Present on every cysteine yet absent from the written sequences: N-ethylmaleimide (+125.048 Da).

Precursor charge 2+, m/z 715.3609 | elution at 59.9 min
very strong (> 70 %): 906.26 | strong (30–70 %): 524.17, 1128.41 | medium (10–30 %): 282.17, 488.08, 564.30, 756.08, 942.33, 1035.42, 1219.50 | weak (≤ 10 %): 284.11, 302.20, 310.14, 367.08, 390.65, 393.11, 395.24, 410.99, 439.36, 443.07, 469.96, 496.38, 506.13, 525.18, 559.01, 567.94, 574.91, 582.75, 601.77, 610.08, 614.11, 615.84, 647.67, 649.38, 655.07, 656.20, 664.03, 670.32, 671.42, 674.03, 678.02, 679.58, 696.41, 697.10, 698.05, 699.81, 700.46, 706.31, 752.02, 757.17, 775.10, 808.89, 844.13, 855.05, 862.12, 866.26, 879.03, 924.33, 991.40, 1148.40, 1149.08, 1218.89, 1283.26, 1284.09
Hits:
1. PIALEPMNPYER (99%)
Mods: none | Calculated monoisotopic mass: 1428.7071 Da | Mass error: +0.1 ppm
Assigned peaks: 564.30 [y4], 906.26 [y7], 1035.42 [y8], 1148.40 [y9], 574.91 [y9 2+], 1219.50 [y10], 282.17 [b3], 395.24 [b4], 524.17 [b5], 866.26 [b8], 506.13 [b5-H2O], 367.08 [a4], 496.38 [a5], 706.31 [prec-H2O 2+], 525.18 [b5 M+1]

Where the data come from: The peptides result from digestion with trypsin. Tandem mass spectra were obtained on Orbitrap Fusion Lumos by means of CID fragmentation. The fragment scans are low resolution (about ±0.5 m/z).